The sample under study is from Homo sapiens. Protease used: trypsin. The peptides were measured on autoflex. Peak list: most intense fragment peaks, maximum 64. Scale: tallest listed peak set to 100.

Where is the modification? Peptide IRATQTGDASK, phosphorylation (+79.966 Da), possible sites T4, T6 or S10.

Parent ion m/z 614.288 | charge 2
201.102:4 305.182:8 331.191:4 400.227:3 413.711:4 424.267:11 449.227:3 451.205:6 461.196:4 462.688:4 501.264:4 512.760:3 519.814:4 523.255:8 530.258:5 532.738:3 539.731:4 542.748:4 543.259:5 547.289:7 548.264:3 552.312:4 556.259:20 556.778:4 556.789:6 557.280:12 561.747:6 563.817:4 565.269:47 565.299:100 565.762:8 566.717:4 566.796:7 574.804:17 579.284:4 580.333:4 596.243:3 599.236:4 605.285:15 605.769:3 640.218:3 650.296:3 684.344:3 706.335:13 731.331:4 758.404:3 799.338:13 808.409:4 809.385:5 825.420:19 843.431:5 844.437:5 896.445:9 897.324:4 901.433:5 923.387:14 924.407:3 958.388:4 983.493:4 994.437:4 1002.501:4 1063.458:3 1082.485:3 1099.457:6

b5 at 650.296 and y7 at 706.335 can be explained by T4 but not by T6. There is a fit between y3 at 305.182, y7 at 706.335 and b8 at 923.387 and T4, and none between y3 at 305.182, y7 at 706.335 and b8 at 923.387 and S10. The position is T4, as in IRAT[Phospho]QTGDASK.

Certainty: 0.98
Ions assigned:
ion	m/z
y3	305.182
b4-H3PO4	424.267
precursor-H3PO4++	565.299
precursor-H2O++	605.285
precursor-NH3++	605.769
b5	650.296
y7	706.335
b8-H3PO4	825.420
b8	923.387
y9	958.388
b10-H3PO4	983.493
b9	994.437
b10-H2O	1063.458